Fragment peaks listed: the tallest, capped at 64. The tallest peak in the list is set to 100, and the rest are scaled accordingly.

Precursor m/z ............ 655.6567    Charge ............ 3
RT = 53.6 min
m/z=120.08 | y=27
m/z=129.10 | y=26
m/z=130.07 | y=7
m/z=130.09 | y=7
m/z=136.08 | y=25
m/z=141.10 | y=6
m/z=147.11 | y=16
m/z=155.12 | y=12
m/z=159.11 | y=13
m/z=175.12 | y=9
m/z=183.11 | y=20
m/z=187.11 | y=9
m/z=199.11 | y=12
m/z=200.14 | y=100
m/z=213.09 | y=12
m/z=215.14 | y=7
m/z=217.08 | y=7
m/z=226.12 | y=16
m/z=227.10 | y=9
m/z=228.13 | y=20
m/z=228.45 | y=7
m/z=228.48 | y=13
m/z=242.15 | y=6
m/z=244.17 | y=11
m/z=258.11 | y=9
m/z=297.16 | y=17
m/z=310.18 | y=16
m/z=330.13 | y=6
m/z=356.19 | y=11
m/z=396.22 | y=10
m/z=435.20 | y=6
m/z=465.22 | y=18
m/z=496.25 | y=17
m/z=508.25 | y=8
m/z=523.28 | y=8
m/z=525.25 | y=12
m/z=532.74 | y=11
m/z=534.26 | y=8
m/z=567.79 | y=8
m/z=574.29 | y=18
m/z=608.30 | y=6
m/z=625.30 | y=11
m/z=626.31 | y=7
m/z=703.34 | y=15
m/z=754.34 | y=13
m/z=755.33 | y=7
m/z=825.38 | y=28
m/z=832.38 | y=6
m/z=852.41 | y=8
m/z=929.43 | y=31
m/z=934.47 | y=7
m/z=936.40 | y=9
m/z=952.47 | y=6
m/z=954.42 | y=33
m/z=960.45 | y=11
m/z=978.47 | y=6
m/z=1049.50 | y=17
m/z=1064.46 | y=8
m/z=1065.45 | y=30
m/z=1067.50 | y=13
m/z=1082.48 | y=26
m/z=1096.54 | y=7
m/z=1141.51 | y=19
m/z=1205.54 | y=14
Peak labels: [(175.12, "y1 +R"), (574.29, "y6"), (703.34, "y7 +E"), (832.38, "y8 +E"), (929.43, "y9 +P"), (465.22, "y9^2"), (1141.51, "y11 +PD"), (187.11, "b2 +SV"), (159.11, "a2")]
Candidate sequences:
1) SVLEPQAVPDPEEGSSAPR | 0.90
Mods: none; Formula: C83H133N23O32; Monoisotopic mass: 1963.9487 Da; Explained intensity: 15%; From protein: Centrosomal AT-AC splicing factor (CENATAC, Q86UT8); Measured neutral mass: 1963.948 Da
Looks chimeric with: NLQEAEEWYK (2+, m/z 655.31): y1 147.11, b2 228.13, y2 310.18, b3 356.19, y3 496.25, y4 625.30, y5 754.34, y6 825.38, y7 954.42, y8 1082.48

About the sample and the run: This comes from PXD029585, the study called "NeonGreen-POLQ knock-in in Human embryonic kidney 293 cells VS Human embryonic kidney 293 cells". Species: Homo sapiens. Experimental condition: strain: HEK-293T; material: nuclear extract; extract: mNeonGreen-Trap immunoprecipitation. The protease used was trypsin. The spectra come from Orbitrap Exploris 480, and fragmentation was by HCD.